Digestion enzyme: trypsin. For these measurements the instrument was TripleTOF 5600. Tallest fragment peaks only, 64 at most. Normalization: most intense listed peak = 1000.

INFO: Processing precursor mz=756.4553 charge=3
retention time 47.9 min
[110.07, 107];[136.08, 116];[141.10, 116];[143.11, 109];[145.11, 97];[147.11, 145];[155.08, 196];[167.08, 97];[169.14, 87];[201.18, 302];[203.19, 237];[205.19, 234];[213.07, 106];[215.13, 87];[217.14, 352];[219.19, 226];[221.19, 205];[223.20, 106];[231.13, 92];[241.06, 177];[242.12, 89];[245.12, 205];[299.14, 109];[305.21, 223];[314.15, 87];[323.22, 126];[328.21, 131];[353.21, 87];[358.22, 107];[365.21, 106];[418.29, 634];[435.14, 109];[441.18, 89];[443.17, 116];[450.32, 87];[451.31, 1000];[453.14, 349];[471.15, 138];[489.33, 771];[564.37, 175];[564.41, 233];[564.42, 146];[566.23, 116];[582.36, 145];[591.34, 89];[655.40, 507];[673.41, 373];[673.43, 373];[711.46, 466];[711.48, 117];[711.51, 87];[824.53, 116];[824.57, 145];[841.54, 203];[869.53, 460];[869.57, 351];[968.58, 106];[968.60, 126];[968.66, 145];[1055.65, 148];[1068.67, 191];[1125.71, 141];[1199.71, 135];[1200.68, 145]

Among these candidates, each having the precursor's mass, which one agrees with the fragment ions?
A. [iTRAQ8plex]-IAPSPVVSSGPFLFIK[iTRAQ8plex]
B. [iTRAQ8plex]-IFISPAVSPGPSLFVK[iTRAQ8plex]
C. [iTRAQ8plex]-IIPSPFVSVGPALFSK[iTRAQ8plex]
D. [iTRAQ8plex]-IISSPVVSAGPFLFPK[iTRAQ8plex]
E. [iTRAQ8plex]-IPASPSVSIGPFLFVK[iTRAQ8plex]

A: [iTRAQ8plex]-IAPSPVVSSGPFLFIK[iTRAQ8plex].

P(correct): 0.99
Peak annotations:
305.21,cleaved tag
418.29,b1+
451.31,y1+
489.33,b2+
564.41,y2+
655.40,b4-H2O+
673.43,b4+
711.46,y3+
841.54,a6+
869.53,b6+
968.60,b7+
1055.65,b8+
1068.67,y6+
1125.71,y7+
1199.71,b10+